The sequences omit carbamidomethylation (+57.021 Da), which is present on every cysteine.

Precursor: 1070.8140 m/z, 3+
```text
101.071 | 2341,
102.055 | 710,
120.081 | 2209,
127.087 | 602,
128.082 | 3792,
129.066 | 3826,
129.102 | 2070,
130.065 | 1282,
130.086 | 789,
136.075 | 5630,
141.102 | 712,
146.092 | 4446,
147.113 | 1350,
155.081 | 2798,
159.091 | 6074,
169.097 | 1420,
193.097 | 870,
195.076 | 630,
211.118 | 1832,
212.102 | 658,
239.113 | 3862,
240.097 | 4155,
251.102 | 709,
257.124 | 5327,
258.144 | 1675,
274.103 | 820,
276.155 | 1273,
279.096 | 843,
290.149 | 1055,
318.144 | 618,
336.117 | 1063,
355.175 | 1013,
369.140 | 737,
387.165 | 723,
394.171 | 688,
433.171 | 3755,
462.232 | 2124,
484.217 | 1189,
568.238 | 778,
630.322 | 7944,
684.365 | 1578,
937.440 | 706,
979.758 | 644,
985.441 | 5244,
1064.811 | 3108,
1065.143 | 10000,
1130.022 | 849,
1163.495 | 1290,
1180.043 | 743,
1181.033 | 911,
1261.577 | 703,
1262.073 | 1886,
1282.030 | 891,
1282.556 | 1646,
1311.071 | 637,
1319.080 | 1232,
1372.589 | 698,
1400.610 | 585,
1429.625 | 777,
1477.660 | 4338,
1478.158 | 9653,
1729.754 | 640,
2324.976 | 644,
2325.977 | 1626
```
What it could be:
- QQPGYDYTQQEEEWDREGLLDPAWEK (90%)
Mods: none
Calculated mass: 3209.4214 Da
Error: -0.4 ppm
Matched intensity: 74%
Bond coverage: 9 of 25
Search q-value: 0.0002
Protein: Alpha-actinin, sarcomeric (Bma-atn-1, A0A4E9FQY1)
Location: 34-59
Taxon: Brugia malayi
Precursor neutral mass: 3209.420 Da
Residues whose order the peaks leave open: P3-G4, T8-D21, P22-A23
Explained peaks: 101.071 a1, 102.055 immonium E, 127.087 PG-CO internal, 129.102 y1-H2O, 130.086 y1-NH3, 136.075 immonium Y, 141.102 PA-CO internal, 147.113 y1, 155.081 PG internal, 159.091 immonium W, 169.097 PA internal, 239.113 b2-H2O, 240.097 b2-NH3, 251.102 YD-CO internal, 257.124 b2, 258.144 y2-H2O, 276.155 y2, 279.096 YD internal, 318.144 PGY internal, 336.117 GYD internal, 355.175 PAW internal, 387.165 AWE internal, 394.171 b4-NH3, 433.171 PGYD internal, 462.232 y3, 484.217 PAWE internal, 630.322 y5, 985.441 y24+++, 1064.811 prec-H2O+++, 1065.143 prec-NH3+++, 1180.043 y19++, 1261.577 y20++, 1262.073 y20++ isotope, 1282.556 b21-NH3++, 1319.080 y21++, 1400.610 y22++, 1477.660 y24++, 1478.158 y24++ isotope

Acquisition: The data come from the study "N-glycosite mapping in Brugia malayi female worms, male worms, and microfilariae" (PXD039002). Organism(s): Brugia malayi. Experimental condition: material: whole worms; time: adult male; treatment: PNGase F deglycosylation in 18O water; extract: total tryptic peptides (no enrichment). The digest was prepared with trypsin. Spectra were acquired on Q Exactive.